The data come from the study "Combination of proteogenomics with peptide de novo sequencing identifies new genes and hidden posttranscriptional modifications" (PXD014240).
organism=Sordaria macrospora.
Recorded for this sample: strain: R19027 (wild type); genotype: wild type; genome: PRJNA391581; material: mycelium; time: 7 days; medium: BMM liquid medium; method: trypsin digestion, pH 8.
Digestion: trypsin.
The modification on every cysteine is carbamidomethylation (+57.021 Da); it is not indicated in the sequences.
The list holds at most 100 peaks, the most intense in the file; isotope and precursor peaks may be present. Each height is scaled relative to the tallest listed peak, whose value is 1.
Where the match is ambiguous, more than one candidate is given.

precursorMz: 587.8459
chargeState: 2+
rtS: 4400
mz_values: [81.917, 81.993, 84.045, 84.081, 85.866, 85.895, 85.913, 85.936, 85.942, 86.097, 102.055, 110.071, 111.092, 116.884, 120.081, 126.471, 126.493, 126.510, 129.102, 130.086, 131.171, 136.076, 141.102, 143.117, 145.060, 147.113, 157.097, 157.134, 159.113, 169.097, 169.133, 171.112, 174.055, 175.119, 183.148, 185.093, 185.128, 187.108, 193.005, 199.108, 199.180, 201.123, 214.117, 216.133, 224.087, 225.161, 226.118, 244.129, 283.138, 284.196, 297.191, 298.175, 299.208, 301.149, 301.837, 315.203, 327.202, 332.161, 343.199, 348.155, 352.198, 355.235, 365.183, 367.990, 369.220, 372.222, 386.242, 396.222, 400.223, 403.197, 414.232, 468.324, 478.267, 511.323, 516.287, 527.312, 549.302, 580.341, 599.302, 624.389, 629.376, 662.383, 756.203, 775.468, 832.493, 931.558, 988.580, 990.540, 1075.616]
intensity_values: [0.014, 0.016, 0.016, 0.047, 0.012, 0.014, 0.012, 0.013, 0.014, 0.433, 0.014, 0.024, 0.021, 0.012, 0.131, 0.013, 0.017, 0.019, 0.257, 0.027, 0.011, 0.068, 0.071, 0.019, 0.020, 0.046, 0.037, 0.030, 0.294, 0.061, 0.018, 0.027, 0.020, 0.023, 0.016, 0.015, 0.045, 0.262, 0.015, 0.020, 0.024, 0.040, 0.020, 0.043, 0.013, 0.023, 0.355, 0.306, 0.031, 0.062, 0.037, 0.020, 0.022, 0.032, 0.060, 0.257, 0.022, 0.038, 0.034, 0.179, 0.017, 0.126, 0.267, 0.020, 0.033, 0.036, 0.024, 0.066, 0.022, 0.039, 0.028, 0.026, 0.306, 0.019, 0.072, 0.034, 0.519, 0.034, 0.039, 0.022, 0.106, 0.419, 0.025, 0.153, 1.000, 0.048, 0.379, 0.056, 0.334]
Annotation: y1 +K = 147.113, y2 +W[Dioxidation] = 365.183, y3 +L = 478.267, y4 +A = 549.302, y5 +L = 662.383, y6 +L = 775.468, y7 +G = 832.493, y8 +V = 931.558, y9 +G = 988.580, y10 +S = 1075.616, b2 +VS = 187.108, b3 +G = 244.129, b4 +V = 343.199, b5 +G = 400.223, y1-H2O = 129.102, y1-NH3 = 130.086, y2-NH3 = 348.155, b2-H2O = 169.097, b3-H2O = 226.118, a2 = 159.113, a3 = 216.133, a4 = 315.203, a5 = 372.222, internal-GL-CO = 143.117, internal-SG = 145.060, internal-GV = 157.097, internal-LA-CO = 157.134, internal-GL = 171.112, internal-LA = 185.128, internal-GVG = 214.117, internal-GLL = 284.196, internal-SGVG = 301.149, internal-GVGL = 327.202, internal-LW[Dioxidation] = 332.161, internal-GLLA = 355.235, internal-ALW[Dioxidation] = 403.197, immonium K-NH3 = 84.081, immonium L/I = 86.097
Peptide candidates: {"VSGVGLLALW[Dioxidation]K": "90%"}
PTMs: dioxidation on W10
Molecular formula: C55H91N13O15
Monoisotopic mass: 1173.6758 Da
Share of listed intensity explained: 81%
Bonds covered: 10 of 10
Taxon: Sordaria macrospora
Measured neutral mass: 1173.677 Da
Residues the ladder does not order: none